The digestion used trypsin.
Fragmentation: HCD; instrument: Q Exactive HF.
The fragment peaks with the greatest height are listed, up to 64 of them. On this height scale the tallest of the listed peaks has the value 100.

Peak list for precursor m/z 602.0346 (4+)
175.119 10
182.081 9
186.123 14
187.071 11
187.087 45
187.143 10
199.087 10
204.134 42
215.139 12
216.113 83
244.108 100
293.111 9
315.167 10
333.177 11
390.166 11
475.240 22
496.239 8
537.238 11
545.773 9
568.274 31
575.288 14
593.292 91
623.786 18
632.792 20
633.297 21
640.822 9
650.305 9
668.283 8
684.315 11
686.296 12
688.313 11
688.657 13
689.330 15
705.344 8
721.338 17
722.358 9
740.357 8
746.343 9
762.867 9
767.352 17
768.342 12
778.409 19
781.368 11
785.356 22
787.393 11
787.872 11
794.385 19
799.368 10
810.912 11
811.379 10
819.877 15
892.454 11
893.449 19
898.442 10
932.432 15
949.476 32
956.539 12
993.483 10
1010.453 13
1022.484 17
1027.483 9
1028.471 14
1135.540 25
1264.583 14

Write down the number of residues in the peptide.
22 residues.

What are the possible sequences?
GWVNGHEFTIEGEGNGKPYEGK
Reliability: very strong

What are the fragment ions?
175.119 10 ?
182.081 9 ?
186.123 14 y2-H2O
187.071 11 internal-EG
187.087 45 ?
187.143 10 internal-TI-CO
199.087 10 ?
204.134 42 y2
215.139 12 internal-TI
216.113 83 a2
244.108 100 b2
293.111 9 internal-YE
315.167 10 y3-H2O
333.177 11 y3
390.166 11 internal-PYE
475.240 22 y9^2
496.239 8 y4
537.238 11 ?
545.773 9 ?
568.274 31 y11^2
575.288 14 y5-H2O
593.292 91 y5
623.786 18 y12-H2O^2
632.792 20 y12^2
633.297 21 b6-H2O
640.822 9 ?
650.305 9 y18^3
668.283 8 ?
684.315 11 ?
686.296 12 ?
688.313 11 y19^3
688.657 13 ?
689.330 15 y13^2
705.344 8 ?
721.338 17 y20^3
722.358 9 ?
740.357 8 ?
746.343 9 ?
762.867 9 ?
767.352 17 ?
768.342 12 ?
778.409 19 y7
781.368 11 ?
785.356 22 ?
787.393 11 ?
787.872 11 ?
794.385 19 ?
799.368 10 ?
810.912 11 ?
811.379 10 ?
819.877 15 ?
892.454 11 y8
893.449 19 ?
898.442 10 ?
932.432 15 ?
949.476 32 y9
956.539 12 ?
993.483 10 ?
1010.453 13 b9-H2O
1022.484 17 ?
1027.483 9 ?
1028.471 14 b9
1135.540 25 y11
1264.583 14 y12

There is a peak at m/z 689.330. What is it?
The identity of the m/z 689.330 peak is y13^2: the last 13 residues (IEGEGNGKPYEGK), charge 2+.

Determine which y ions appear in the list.
y2, y3, y4, y5, y7, y8, y9, y11, y12, y13, y18, y19 and y20.

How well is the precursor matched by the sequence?
The m/z calculates to 602.0344, so the error is +0.4 ppm.

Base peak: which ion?
Identity of m/z 244.108: b2 - the first 2 residues (GW), charge 1+.